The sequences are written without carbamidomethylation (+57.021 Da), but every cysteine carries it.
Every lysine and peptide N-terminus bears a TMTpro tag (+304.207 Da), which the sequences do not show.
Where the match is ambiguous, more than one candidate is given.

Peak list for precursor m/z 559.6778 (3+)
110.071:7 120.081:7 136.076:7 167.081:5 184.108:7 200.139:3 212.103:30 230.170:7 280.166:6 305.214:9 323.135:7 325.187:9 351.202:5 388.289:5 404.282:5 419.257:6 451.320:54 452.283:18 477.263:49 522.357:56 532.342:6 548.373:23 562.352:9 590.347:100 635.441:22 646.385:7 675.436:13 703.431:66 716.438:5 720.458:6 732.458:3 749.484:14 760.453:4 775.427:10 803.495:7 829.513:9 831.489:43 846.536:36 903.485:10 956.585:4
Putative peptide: GDLIQPNLAK
Reliability: very strong
Mods: only the fixed ones
Precursor error: -0.1 ppm
Matched intensity: 77%
Backbone bonds with an ion: 8 of 9
Observed mass: 1676.012 Da
Order not shown by the fragments: G1-D2
Peak identities: {"451.320": "y1", "522.357": "y2", "635.441": "y3", "749.484": "y4", "846.536": "y5", "477.263": "b2", "590.347": "b3", "703.431": "b4", "831.489": "b5", "732.458": "y4-17", "829.513": "y5-17", "562.352": "a3", "675.436": "a4", "803.495": "a5", "184.108": "int PN-28", "212.103": "int PN", "325.187": "int PNL", "305.214": "whole tag"}

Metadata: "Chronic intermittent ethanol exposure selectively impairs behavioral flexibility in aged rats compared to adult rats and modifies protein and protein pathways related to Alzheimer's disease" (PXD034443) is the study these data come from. Species: Rattus norvegicus. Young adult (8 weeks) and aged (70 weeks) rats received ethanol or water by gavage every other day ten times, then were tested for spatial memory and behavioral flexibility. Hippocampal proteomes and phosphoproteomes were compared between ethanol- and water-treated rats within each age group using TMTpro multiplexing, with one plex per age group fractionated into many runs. The sample: material: hippocampus; time: young adult (8 weeks old at start); tmt mix: ethanol gavage and water gavage rats; fraction: 7. The protease used was trypsin. Data were collected on Q Exactive HF.